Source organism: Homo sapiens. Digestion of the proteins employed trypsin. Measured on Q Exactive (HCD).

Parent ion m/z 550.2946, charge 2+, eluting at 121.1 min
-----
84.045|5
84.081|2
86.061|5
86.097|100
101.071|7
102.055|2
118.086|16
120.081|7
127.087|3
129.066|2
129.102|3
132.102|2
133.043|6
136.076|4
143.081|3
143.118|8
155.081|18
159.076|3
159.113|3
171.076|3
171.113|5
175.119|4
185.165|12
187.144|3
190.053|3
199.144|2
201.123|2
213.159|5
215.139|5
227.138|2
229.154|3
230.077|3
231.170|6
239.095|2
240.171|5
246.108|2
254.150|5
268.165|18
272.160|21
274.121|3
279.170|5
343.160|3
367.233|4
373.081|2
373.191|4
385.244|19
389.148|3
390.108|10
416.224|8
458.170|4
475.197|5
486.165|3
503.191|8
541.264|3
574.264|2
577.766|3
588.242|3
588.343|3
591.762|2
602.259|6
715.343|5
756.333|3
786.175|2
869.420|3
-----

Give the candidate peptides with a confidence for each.
VIC(+57.02)DNIPGLV
Confidence: 99%

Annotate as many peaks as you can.
118.086 → y1
231.170 → y2
385.244 → y4
213.159 → b2
373.191 → b3
602.259 → b5
715.343 → b6
869.420 → b8
367.233 → y4-H2O
185.165 → a2
574.264 → a5
127.087 → PG-CO internal
143.118 → GL-CO internal
155.081 → PG internal
171.113 → GL internal
230.077 → DN internal
268.165 → IPG internal
274.121 → IC(+57.02) internal
343.160 → DNI internal
389.148 → IC(+57.02)D internal
390.108 → C(+57.02)DN internal
503.191 → IC(+57.02)DN internal
86.097 → imm. L/I
133.043 → imm. C(cam)

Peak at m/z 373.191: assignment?
The ion at m/z 373.191 is b3, corresponding to the first 3 residues (VIC), charge 1+.

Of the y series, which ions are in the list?
y1, y2 and y4.